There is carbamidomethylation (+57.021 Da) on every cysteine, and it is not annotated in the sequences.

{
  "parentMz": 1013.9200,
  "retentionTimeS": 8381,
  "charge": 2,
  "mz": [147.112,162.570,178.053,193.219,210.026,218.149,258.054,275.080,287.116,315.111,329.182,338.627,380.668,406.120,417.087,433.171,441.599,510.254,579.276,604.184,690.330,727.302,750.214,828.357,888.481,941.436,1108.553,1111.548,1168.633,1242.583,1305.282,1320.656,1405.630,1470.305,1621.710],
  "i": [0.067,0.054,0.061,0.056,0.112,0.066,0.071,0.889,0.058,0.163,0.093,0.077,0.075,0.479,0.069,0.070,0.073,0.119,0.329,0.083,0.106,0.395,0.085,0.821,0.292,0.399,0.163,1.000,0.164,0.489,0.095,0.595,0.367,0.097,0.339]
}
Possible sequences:
1. NCMSEYMGLITGCYEAK: very strong, 99%
Precursor error: -2.5 ppm
Backbone bonds with an ion: 10 of 16
From protein: Homogentisate 1,2-dioxygenase (hgo-1, Q9Y041)
Protein positions: 338-354
Species: Caenorhabditis elegans
Fragment annotation:
147.112  y1
218.149  y2
258.054  b2-NH3
275.080  b2
329.182  y3-H2O
406.120  b3
510.254  y4
604.184  b5-H2O
727.302  y6
828.357  y7
941.436  y8
1111.548  y10
1242.583  y11
1621.710  y14

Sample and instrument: Derived from Caenorhabditis elegans. Sample details: material: whole worms; extract: tryptic digest of worm lysate. The digestion used trypsin. Source instrument: Q Exactive.